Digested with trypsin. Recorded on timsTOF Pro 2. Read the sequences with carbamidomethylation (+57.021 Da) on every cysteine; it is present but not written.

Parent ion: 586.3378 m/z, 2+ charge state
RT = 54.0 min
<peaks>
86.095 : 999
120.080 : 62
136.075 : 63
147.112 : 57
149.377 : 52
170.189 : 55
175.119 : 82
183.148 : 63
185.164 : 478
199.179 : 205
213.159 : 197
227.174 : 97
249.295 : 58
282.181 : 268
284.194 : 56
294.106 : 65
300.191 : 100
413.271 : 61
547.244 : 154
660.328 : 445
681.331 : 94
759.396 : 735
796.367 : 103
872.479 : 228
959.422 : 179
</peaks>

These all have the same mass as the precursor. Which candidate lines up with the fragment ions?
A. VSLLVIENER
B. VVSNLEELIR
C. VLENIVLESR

VSLLVIENER, listed as A. For the b and y ions, the match counts are 7 for A, 1 for B and 2 for C.

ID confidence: 0.99
Labelled peaks: 86.095: Imm-L/I | 175.119: y1+ | 185.164: int. LV-CO | 199.179: int. LL-CO | 213.159: int. LV | 227.174: int. LL | 282.181: b3-H2O+ | 300.191: b3+ | 413.271: b4+ | 547.244: y4+ | 660.328: y5+ | 759.396: y6+ | 872.479: y7+